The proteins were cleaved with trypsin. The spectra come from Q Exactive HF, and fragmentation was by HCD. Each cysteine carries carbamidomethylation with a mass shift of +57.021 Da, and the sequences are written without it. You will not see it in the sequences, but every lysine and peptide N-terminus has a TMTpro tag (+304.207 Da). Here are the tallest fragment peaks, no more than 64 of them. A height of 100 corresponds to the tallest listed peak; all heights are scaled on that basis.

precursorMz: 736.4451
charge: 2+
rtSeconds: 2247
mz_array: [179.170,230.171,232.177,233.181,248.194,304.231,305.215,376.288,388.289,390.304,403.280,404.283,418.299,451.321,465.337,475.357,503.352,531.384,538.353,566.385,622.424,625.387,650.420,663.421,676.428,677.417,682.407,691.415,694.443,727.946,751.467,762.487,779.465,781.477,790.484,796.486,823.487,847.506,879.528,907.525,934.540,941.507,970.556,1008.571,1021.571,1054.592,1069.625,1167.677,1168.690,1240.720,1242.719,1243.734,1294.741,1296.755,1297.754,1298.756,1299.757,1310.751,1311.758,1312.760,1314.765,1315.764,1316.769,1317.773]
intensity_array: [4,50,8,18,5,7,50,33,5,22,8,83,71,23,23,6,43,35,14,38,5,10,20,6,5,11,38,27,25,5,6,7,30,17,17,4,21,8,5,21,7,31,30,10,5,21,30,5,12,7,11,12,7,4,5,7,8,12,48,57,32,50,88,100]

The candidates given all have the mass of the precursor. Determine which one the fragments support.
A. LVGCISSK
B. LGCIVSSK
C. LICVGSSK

Which one? C, LICVGSSK. Ion matches (b and y): 8 for A, 8 for B and 14 for C.

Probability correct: 99%
Marked peaks: 305.22 whole tag; 390.30 a_1; 418.30 b_1; 451.32 y_1; 531.38 b_2; 538.35 y_2; 625.39 y_3; 663.42 a_3; 682.41 y_4; 691.42 b_3; 762.49 a_4; 781.48 y_5; 790.48 b_4; 847.51 b_5; 934.54 b_6; 941.51 y_6; 1021.57 b_7; 1054.59 y_7